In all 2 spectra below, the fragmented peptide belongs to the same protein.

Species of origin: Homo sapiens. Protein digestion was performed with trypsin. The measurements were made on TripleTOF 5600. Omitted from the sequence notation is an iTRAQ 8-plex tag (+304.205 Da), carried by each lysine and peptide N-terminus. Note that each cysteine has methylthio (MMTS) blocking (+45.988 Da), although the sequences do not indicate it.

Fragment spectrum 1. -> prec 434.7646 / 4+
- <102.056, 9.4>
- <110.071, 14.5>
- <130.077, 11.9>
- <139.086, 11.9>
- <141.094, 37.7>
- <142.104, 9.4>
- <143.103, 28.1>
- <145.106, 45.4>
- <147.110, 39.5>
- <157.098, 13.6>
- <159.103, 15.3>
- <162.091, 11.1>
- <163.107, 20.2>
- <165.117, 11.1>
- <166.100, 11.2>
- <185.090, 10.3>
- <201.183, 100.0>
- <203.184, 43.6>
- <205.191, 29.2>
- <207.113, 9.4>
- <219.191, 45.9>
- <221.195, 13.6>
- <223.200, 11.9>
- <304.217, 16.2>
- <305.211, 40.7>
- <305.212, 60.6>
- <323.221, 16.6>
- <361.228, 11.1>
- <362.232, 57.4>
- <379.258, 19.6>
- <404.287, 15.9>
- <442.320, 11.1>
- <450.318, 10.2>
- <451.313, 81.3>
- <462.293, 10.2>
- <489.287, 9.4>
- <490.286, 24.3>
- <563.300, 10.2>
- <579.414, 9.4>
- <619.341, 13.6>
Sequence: GQESFKK - 0.98
Fragment annotation:
102.056 immonium E
305.211 tag ion
362.232 b1+
442.320 y2++
451.313 y1+
462.293 a2+
490.286 b2+
619.341 b3+

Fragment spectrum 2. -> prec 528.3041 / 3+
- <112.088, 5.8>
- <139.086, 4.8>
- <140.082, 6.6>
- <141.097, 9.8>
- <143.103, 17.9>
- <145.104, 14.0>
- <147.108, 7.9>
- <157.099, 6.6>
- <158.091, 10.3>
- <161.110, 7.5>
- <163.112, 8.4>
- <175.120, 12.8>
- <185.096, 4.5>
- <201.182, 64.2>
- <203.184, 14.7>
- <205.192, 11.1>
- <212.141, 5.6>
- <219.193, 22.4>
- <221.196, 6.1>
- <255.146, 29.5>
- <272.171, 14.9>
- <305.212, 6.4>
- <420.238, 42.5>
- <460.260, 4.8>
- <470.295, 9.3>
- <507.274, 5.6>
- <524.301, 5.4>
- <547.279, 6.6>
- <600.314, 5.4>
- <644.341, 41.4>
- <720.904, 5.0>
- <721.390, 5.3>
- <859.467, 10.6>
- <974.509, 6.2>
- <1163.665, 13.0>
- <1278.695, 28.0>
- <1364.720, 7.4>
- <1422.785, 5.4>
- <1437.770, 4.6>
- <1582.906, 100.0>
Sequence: DSKPSSTPR - 0.99
Fragment annotation:
112.088 immonium R-NH3
158.091 y1-NH3+
175.120 y1+
255.146 y2-NH3+
272.171 y2+
305.212 tag ion
420.238 b1+
460.260 y4+
470.295 b3++
507.274 b2+
547.279 y5+
644.341 y6+
1163.665 y8+
1582.906 prec+

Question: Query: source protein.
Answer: Nucleophosmin (NPM1, P06748).

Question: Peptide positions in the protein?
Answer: DSKPSSTPR (213-221), GQESFKK (224-230).

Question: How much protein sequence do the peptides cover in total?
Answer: Residues covered: 16; residues in the protein: 294; coverage: 5%.